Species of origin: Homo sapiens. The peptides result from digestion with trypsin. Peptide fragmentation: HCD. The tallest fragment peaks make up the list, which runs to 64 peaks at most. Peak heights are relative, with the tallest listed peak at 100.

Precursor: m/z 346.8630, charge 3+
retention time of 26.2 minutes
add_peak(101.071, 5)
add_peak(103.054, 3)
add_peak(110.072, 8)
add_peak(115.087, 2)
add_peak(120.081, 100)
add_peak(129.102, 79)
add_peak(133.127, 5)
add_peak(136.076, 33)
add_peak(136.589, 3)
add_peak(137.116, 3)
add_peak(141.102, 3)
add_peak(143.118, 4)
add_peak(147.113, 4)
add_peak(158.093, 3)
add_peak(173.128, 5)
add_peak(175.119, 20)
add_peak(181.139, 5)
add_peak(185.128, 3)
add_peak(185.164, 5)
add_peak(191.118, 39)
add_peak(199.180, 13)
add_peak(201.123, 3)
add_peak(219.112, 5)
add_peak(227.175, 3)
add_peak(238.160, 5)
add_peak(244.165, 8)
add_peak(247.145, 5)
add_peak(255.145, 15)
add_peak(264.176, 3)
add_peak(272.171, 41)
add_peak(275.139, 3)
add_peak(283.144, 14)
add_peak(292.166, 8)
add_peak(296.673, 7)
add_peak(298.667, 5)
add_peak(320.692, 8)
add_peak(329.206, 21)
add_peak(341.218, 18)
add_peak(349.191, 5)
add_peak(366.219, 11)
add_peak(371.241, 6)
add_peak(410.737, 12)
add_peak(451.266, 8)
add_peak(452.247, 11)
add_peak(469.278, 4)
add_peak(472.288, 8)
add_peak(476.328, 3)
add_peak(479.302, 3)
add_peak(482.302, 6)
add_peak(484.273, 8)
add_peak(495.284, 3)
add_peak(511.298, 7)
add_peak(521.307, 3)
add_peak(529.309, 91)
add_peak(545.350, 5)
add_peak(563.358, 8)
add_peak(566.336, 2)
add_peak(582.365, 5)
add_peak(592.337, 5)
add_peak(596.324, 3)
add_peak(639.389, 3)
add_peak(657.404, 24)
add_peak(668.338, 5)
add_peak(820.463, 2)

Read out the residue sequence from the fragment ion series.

Precursor record: m/z 346.8630 | charge 3+ | neutral mass 1037.567 Da.

y-ion series, C-terminus onward, starting at 19.018 (water plus a proton):
y1 175.119: +156.101 = R
y2 272.171: +97.052 = P
y3 371.241: +99.070 = V
y4 472.288: +101.047 = T
y5 529.309: +57.021 = G
y6 657.404: +128.095 = K
y7 820.463: +163.059 = Y
Final y -> MH+: 218.11 = a gap that could be A + F

The b series is read from the N-terminus and starts from a proton (1.007):
b2 219.112: +218.105 = a gap that could be A + F
b(n) 668.338: +449.226 = a gap, left open
MH+ minus water minus the last b ion: 352.23 = a gap, left open

Partial sequence: [218.105]YKGTVPR.

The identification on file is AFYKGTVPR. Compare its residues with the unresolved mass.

218.105 Da is AF, whose residues add up to 218.106.
Its calculated mass is 1037.566 Da, and the precursor gives 1037.567.

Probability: 0.99
Peak labels:
mz,ion
120.081,immonium F
136.076,immonium Y
136.589,y2²⁺
158.093,y1-NH3
173.128,internal-TV-CO
175.119,y1
191.118,a2
201.123,internal-TV
219.112,b2
255.145,y2-NH3
272.171,y2
292.166,internal-YK
320.692,y6-NH3²⁺
329.206,y6²⁺
371.241,y3
410.737,y7²⁺
472.288,y4
484.273,y8²⁺
511.298,y5-H2O
529.309,y5
639.389,y6-H2O
657.404,y6
668.338,b6
820.463,y7